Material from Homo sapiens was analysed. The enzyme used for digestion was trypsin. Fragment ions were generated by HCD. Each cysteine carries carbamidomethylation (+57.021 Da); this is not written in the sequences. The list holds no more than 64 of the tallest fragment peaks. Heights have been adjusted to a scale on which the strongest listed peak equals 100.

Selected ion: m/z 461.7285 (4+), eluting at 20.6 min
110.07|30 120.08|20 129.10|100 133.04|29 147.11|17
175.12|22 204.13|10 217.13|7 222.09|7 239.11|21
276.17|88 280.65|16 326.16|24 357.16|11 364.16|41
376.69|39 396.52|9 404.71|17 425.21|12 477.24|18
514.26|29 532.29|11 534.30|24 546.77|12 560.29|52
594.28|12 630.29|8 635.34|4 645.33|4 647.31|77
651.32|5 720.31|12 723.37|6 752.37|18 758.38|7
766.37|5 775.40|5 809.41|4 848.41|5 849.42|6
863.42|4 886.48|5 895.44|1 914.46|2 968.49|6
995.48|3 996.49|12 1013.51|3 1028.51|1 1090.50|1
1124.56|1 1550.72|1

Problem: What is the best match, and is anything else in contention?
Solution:
  THLREDPFKCPVCGK, probability 99%

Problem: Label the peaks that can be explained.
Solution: y1-H2O 129.10 | y5 560.29 | y3 364.16 | b6^2 376.69 | imm H 110.07 | imm C(cam) 133.04 | internal LRED 514.26 | b2 239.11 | imm F 120.08 | b6 752.37 | y1 147.11 | y5^2 280.65 | y6 720.31 | b8 996.49 | y9^2 546.77 | b7^2 425.21 | internal CPV 357.16 | y2 204.13 | a8 968.49 | b7 849.42 | y7 848.41 | y8 995.48

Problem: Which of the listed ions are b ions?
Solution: b2, b6, b7 and b8.

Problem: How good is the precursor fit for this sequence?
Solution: Calculated m/z: 461.7290; error: -1.1 ppm.